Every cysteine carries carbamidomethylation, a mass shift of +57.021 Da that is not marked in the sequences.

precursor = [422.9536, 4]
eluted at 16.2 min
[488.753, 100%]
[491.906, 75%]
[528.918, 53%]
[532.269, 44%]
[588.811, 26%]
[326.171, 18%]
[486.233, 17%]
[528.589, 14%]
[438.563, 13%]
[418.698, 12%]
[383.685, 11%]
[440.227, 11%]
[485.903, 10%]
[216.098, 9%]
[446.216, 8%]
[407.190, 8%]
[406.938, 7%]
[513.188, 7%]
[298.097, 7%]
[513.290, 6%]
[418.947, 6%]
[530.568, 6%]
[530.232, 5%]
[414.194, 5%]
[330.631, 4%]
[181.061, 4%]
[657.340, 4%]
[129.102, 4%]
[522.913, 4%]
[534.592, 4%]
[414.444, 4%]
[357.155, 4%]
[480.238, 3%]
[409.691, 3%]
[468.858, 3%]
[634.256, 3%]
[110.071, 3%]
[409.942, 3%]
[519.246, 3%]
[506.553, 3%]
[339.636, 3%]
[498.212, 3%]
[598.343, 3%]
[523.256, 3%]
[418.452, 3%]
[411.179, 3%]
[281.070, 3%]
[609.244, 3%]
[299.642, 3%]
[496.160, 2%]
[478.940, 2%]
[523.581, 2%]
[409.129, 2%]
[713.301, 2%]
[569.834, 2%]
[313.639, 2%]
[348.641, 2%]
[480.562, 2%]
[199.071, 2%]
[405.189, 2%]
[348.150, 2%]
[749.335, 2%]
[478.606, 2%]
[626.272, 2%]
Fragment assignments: 383.685 = y6++, 440.227 = y7++ +I, 488.753 = y8++ +P, 326.171 = y8+++, 532.269 = y9++ +S, 588.811 = y10++ +L, 657.340 = y11++ +H, 438.563 = y11+++, 491.906 = y12+++ +C, 534.592 = y13+++ +Q, 216.098 = b2 +SQ, 513.188 = b4 +CH, 626.272 = b5 +L, 313.639 = b5++, 713.301 = b6 +S, 357.155 = b6++, 749.335 = y6-NH3, 480.238 = y8-NH3++, 199.071 = b2-NH3, 496.160 = b4-NH3, 609.244 = b5-NH3, 348.150 = b6-H2O++, 348.641 = b6-NH3++, 418.452 = p-H2O++++, 418.698 = p-NH3++++, 298.097 = internal CH, 411.179 = internal CHL, 498.212 = internal CHLS, 110.071 = H immonium, 418.947 = p-NH3++++ iso1
Suggested sequence: SQCHLSPISRSCTR
How sure: very strong, 99%
Mods: only the fixed ones
Molecular formula: C66H113N25O23S2
Matched intensity: 65%
Cleavages seen: 8 of 13
Observed mass: 1687.785 Da

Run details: Sample details: run type: standard. Precursors were fragmented using HCD. The sample consists of synthetic peptides.